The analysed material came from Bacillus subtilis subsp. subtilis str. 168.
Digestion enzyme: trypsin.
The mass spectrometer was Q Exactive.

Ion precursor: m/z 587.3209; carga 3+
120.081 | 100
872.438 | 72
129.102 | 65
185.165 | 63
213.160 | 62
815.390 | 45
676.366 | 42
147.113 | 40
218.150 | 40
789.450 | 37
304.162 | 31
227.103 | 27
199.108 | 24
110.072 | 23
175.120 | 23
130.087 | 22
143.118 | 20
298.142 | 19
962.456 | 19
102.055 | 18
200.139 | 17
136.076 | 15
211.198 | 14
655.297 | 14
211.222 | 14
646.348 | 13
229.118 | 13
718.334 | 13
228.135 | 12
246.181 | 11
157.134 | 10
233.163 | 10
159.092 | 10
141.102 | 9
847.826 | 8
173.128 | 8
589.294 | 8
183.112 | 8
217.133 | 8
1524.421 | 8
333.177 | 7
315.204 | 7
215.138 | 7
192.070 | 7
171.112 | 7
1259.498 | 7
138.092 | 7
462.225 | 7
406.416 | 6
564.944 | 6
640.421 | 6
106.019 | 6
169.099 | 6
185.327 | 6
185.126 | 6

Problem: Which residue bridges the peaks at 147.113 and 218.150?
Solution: The difference is 71.037, which corresponds to alanine (A), residue mass 71.037.

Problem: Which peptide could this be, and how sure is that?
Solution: KVYGVEIVPEAIEDAK
Assignment confidence: almost certain
Next best: n/a

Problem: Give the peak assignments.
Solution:
102.055  imm(E)
129.102  y(1)-H2O
130.087  y(1)-NH3
136.076  imm(Y)
147.113  y(1)
200.139  y(2)-H2O
218.150  y(2)
298.142  internal-PEA
333.177  y(3)
462.225  y(4)
646.348  y(6)
655.297  internal-PEAIED
676.366  b(6)
789.450  b(7)
872.438  y(8)

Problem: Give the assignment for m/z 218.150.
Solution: For m/z 218.150, the assignment is y(2): the last 2 residues (AK), charge 1+.

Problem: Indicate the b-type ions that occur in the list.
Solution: b6 and b7.